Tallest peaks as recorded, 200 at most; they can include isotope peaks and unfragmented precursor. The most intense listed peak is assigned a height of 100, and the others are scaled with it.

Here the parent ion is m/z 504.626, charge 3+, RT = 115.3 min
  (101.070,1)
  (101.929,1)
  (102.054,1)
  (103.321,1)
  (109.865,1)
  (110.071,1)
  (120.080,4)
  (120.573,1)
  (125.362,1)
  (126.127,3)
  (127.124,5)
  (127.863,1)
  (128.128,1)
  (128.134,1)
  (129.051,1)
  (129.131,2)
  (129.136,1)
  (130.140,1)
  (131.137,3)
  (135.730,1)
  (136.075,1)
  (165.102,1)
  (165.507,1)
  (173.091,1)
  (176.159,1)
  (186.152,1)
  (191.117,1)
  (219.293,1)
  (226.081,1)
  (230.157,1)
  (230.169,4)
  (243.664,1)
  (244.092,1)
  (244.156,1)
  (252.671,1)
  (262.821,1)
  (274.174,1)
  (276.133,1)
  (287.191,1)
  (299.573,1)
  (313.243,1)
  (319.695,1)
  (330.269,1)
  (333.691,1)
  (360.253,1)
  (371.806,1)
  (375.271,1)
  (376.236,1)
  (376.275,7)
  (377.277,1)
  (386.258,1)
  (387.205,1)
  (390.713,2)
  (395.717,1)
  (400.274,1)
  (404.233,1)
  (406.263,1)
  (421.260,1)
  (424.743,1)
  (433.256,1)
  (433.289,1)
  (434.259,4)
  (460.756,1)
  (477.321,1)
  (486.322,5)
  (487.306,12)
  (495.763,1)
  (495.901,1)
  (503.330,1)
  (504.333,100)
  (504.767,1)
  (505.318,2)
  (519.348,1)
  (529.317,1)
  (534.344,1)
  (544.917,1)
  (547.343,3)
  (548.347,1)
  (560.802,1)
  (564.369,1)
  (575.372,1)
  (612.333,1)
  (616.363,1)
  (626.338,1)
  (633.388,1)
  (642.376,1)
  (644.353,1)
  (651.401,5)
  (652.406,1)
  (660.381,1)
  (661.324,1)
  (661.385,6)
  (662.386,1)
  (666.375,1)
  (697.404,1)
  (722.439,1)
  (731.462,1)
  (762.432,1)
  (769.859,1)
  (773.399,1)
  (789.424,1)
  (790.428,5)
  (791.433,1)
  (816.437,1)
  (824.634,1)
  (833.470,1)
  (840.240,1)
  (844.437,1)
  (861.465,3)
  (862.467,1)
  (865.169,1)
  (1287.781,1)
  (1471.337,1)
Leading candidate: [TMT6plex]-GFLNEAFQK[TMT6plex]
Reliability: almost certain
Elemental formula: C65[13C]8H112N14[15N]2O18; Calculated mass: 1510.8550 Da; Intensity explained: 40%; Bond coverage: 8 of 8; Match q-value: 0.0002; Source protein: AB hydrolase-1 domain-containing protein (EPHX2, A0ABI7ZL20); Organism: Felis catus; Measured neutral mass: 1510.856 Da; Stretches of unproven order: none
Identified fragments: y2-NH3 (487.306) | y1 (376.275) | b4 (661.385) | b5 (790.428) | y2-H2O (486.322) | reporter (127.124) | y3 (651.401) | immonium F (120.080) | tag ion (230.169) | b2 (434.259) | reporter (126.127) | b3 (547.343) | b6 (861.465) | reporter (131.137) | reporter (129.131) | a5 (762.432) | immonium E (102.054) | reporter (128.134) | reporter (130.140) | y4 (722.439) | y5-H2O (833.470) | b4 iso1 (662.386) | a3 (519.348) | a2 (406.263) | y3 iso1 (652.406) | internal-NE (244.092) | internal-NE-H2O (226.081) | b1 (287.191) | b5 iso1 (791.433) | y1 iso1 (377.277) | internal-FQ (276.133) | y3-H2O (633.388) | reporter (129.136) | b6 iso1 (862.467) | y2++ (252.671) | immonium Q (101.070) | b5-NH3 (773.399) | b3 iso1 (548.347) | b6-NH3 (844.437) | y2-NH3++ (244.156) | b4-NH3 (644.353) | reporter (128.128)

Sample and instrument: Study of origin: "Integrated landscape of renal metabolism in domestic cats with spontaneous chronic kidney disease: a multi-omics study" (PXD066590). Taxonomy: Felis catus. The sample: material: kidney medulla. Enzyme: trypsin. Tandem mass spectra were obtained on Orbitrap Fusion Lumos.